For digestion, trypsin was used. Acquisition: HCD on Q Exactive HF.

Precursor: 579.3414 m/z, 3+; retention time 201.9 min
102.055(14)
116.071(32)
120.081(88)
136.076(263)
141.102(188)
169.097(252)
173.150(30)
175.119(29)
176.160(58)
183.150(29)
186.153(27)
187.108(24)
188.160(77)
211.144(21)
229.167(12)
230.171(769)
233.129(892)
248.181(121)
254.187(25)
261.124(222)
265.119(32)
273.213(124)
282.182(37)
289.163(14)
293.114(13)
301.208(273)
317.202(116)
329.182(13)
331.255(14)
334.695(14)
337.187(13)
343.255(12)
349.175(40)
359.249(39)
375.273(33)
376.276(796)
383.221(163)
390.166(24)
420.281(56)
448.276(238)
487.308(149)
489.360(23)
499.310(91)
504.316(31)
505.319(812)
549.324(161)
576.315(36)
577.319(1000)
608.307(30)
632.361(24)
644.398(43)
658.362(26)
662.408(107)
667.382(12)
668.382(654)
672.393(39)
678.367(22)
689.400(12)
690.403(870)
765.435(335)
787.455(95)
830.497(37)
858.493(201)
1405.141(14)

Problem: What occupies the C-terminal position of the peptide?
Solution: K = lysine.

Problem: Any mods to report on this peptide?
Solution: Yes; a TMT 6/10/11-plex tag on the N-terminus and a TMT 6/10/11-plex tag on K11.

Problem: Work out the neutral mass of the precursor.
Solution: (m/z − 1.00728) × 3 = 1735.002 Da.

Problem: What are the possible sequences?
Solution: [TMT6plex]-AFELPALPYEK[TMT6plex] - 99%

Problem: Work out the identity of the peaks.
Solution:
ion	m/z
imm. E	102.06
imm. F	120.08
imm. Y	136.08
int. PA-28	141.10
int. PA	169.10
int. LP-28	183.15
int. LP	211.14
whole tag	230.17
int. PY-28	233.13
int. PY	261.12
int. YE-28	265.12
a(1)	273.21
int. LPA	282.18
int. YE	293.11
b(1)	301.21
y(3)^2	334.70
y(1)-17	359.25
y(1)	376.28
y(4)^2	383.22
int. PYE	390.17
a(2)	420.28
b(2)	448.28
y(2)-18	487.31
y(2)	505.32
a(3)	549.32
b(3)	577.32
a(4)	662.41
y(3)	668.38
b(4)-18	672.39
b(4)	690.40
y(4)	765.44
b(5)	787.46
a(6)	830.50
b(6)	858.49

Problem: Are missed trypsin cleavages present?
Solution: Zero missed sites.

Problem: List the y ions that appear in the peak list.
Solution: y1, y2, y3 and y4.